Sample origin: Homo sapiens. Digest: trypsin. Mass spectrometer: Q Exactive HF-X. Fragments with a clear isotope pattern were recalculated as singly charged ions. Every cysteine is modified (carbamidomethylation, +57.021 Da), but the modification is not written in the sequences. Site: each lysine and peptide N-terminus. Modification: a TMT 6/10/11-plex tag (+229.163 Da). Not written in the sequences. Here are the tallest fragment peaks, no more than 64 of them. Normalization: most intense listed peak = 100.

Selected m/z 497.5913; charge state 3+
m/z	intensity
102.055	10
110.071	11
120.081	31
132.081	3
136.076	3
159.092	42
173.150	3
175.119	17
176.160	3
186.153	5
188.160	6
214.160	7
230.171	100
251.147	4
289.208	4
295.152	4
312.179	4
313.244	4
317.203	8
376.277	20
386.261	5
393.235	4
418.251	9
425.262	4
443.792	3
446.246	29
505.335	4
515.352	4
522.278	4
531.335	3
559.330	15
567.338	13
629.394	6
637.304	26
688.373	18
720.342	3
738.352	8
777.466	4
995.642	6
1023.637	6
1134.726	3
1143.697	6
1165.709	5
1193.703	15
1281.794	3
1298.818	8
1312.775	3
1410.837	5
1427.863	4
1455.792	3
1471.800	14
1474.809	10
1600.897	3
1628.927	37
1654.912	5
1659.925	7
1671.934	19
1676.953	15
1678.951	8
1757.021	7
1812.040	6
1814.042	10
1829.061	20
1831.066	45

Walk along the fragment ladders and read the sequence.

The 3+ precursor ion, m/z 497.5913, has neutral mass 1489.752 Da.

y series, read from the C-terminus, beginning at water plus a proton (19.018):
y1 175.119: +156.101 = R
y2 312.179: +137.060 = H
y3 425.262: +113.083 = L/I
y5 567.338: +142.076 = a mass that would fit A + A
End of the y ladder to MH+: 923.42 = a gap, not read here

b series, read from the N-terminus, beginning at a proton (1.007):
b1 393.235: +392.228 = Y with the terminal +229.16
b2 522.278: +129.043 = E
b3 637.304: +115.026 = D
b4 738.352: +101.048 = T

Across the two ladders, b 738.352 to the complement of y 567.338: 186.08 = W

Sequence with mass gaps: YEDTW[142.076 Da]LHR. Mass does not tell L from I, so L stands for either.

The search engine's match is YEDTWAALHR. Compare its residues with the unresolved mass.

AA accounts for the 142.076 gap (calc. 142.074).
Peptide mass: 1489.752 Da (calculated).

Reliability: 99%
Peak identities: Imm-E = 102.055 | Imm-H = 110.071 | Imm-Y = 136.076 | Imm-W = 159.092 | y1 = 175.119 | cleaved tag = 230.171 | y2-NH3 = 295.152 | y2 = 312.179 | b1 = 393.235 | y3 = 425.262 | b2 = 522.278 | y5 = 567.338 | b3 = 637.304 | b4-H2O = 720.342 | b4 = 738.352